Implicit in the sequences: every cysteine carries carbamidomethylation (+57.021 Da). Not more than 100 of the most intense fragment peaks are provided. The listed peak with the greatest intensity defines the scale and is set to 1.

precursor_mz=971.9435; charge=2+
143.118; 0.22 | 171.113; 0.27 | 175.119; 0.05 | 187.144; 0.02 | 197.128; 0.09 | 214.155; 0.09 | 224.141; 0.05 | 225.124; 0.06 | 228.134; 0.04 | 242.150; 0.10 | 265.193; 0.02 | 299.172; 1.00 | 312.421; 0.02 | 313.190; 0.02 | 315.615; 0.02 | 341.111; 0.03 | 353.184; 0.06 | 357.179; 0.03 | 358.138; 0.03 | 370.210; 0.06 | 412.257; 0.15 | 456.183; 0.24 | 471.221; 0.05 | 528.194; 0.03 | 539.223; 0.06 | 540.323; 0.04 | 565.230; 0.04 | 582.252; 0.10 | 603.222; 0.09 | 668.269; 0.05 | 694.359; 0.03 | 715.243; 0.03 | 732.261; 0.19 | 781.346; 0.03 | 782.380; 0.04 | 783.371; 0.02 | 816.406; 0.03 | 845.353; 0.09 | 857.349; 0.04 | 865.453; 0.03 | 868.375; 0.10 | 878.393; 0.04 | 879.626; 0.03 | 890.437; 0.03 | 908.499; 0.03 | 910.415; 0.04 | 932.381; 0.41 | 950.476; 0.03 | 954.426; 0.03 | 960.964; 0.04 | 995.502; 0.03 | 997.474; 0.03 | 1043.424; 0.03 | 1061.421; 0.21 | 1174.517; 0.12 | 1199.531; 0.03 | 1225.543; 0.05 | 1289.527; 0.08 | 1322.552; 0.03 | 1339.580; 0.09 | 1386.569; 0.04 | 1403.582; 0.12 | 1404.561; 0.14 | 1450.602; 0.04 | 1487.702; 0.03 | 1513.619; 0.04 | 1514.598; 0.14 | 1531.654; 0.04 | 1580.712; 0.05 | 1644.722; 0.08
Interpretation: AVQLQNDLESLEM[Oxidation]HNEG
Estimated confidence: 99%
Modifications: oxidation on M13
Calculated monoisotopic mass: 1941.8738 Da
Bonds covered: 12 of 16
From protein: Amidophosphoribosyltransferase (purF, A0A2T4XWX2)
Neutral mass: 1941.872 Da
Annotation: 143.118 (a2), 171.113 (b2), 214.155 (int(QL-CO)), 228.134 (int(VQ)), 242.150 (int(QL)), 299.172 (b3), 358.138 (int(QND)), 370.210 (int(QLQ)), 412.257 (b4), 456.183 (y4), 471.221 (int(LQND)), 539.223 (y5-CH4SO), 540.323 (b5), 603.222 (y5), 668.269 (y6-CH4SO), 715.243 (y6-NH3), 732.261 (y6), 781.346 (y7-CH4SO), 845.353 (y7), 865.453 (b8-NH3), 878.393 (y15-NH3^2), 932.381 (y8), 1043.424 (y9-H2O), 1061.421 (y9), 1174.517 (y10), 1225.543 (y11-CH4SO), 1289.527 (y11), 1339.580 (y12-CH4SO), 1386.569 (y12-NH3), 1403.582 (y12), 1487.702 (b13), 1513.619 (y13-H2O), 1514.598 (y13-NH3), 1531.654 (y13), 1644.722 (y14)

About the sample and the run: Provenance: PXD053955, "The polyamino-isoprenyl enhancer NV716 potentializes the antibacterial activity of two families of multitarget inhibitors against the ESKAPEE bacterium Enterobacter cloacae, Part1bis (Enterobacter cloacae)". Sample: Enterobacter cloacae. Recorded for this sample: strain: ATCC 23355; material: cell lysate; extract: streptavidin enrichment of click-labelled proteins. enzyme=trypsin. Spectra were acquired on Q Exactive Plus. Fragment m/z values are singly charged equivalents where a charge could be assigned, and as recorded otherwise.